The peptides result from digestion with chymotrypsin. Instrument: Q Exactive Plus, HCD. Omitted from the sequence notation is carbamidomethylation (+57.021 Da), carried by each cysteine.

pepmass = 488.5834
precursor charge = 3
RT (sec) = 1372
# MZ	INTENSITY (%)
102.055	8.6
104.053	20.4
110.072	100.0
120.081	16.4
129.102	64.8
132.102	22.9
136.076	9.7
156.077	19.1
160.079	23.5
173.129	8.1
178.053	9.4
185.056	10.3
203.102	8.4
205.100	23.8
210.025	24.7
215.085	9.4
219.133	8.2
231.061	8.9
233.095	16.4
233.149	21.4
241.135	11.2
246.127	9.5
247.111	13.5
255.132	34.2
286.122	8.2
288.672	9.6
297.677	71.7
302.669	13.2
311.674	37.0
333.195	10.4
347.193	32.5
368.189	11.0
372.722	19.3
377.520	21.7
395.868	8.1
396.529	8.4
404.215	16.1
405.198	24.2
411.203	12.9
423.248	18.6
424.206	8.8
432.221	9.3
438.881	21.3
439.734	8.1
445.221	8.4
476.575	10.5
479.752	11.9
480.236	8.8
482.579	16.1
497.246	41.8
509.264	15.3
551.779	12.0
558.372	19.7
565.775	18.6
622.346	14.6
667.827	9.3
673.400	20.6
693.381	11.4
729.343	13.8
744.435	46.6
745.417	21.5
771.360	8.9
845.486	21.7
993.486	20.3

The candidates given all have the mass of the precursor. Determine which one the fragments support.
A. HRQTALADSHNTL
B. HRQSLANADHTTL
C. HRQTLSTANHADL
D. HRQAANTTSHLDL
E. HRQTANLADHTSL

B fits best. Compare the matched b and y ions: 3 for A, 14 for B, 1 for C, 1 for D and 2 for E.

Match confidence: 0.99
Interpreted peaks: 110.072 H immonium; 132.102 y1; 203.102 b3-NH3^2; 233.149 y2; 246.127 b4-H2O^2; 255.132 b4^2; 302.669 b5-H2O^2; 311.674 b5^2; 347.193 b6^2; 404.215 b7^2; 405.198 b3-NH3; 439.734 b8^2; 482.579 parent-H2O^3; 497.246 b9^2; 509.264 b4; 565.775 b10^2; 622.346 b5; 693.381 b6; 771.360 y7; 993.486 b9